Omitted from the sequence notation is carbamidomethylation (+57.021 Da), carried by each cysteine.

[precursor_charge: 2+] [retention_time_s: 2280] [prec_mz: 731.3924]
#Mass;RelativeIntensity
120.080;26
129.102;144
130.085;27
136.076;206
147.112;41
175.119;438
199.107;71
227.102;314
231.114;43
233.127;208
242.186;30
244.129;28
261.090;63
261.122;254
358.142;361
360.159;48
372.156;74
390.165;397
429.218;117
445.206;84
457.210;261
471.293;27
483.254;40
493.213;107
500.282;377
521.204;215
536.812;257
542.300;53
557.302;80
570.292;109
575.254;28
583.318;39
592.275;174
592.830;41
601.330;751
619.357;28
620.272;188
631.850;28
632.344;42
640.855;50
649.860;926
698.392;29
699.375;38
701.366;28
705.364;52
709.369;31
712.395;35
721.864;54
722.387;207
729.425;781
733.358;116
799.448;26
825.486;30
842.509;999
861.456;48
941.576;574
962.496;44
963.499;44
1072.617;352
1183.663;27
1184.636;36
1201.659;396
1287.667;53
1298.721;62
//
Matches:
1. YPEMVLKTPLDR: very high
Explained intensity: 91%; Measured neutral mass: 1460.770 Da
Peaks accounted for: 175.119 y1, 500.282 y4, 601.330 y5, 729.425 y6, 842.509 y7, 941.576 y8, 471.293 y8++, 1072.617 y9, 536.812 y9++, 1201.659 y10, 1298.721 y11, 649.860 y11++, 261.122 b2, 390.165 b3, 521.204 b4, 620.272 b5, 733.358 b6, 861.456 b7, 962.496 b8, 1287.667 b11, 483.254 y4-NH3, 583.318 y5-H2O, 712.395 y6-NH3, 825.486 y7-NH3, 1184.636 y10-NH3, 640.855 y11-H2O++, 372.156 b3-H2O, 233.127 a2, 493.213 a4, 592.275 a5, 705.364 a6, 722.387 precursor-H2O++, 199.107 TP internal, 227.102 PE internal, 231.114 MV internal, 242.186 LK internal, 261.090 EM internal, 358.142 PEM internal, 360.159 EMV internal, 457.210 PEMV internal, 570.292 PEMVL internal, 698.392 PEMVLK internal, 136.076 immonium Y, 963.499 b8 M+1

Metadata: Recorded for this sample: run type: standard. Which fragmentation method? HCD. The peptides are synthetic standards.